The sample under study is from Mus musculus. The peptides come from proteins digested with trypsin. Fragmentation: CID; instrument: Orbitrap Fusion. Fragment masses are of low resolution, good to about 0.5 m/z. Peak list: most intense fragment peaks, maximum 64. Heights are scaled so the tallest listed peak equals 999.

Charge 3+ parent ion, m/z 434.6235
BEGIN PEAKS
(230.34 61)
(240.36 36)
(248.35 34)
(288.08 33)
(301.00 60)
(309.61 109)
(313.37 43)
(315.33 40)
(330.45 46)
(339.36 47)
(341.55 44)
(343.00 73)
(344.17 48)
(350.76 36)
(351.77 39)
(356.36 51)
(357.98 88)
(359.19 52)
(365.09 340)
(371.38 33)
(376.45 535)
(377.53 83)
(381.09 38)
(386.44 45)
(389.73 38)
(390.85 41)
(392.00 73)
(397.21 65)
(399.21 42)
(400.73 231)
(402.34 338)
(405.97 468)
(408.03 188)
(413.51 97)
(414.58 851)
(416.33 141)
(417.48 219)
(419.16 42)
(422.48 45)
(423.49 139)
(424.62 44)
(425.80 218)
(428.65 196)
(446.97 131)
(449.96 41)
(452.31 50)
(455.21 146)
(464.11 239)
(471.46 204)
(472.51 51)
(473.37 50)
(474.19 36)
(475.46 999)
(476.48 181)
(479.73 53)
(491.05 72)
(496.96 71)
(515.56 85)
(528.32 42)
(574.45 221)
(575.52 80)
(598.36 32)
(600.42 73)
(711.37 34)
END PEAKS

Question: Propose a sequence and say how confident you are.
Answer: LK[TMT6plex]EQVVK[TMT6plex]
Chance of being right: 90%

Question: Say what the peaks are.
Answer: b4^2+ at 365.09, y1 at 376.45, y1 isotope at 377.53, b5^2+ at 414.58, y5^2+ at 416.33, b6^2+ at 464.11, b2 at 471.46, b2 isotope at 472.51, y2 at 475.46, y2 isotope at 476.48, y3 at 574.45, y3 isotope at 575.52, b3 at 600.42

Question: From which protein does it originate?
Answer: Aldo-keto reductase family 1 member B1 (Akr1b1, P45376), residues 63 to 69.

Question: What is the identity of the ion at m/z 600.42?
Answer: m/z 600.42: b3, the first 3 residues (LKE), charge 1+.

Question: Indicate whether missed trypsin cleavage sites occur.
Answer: Number missed: 1, directly after K2.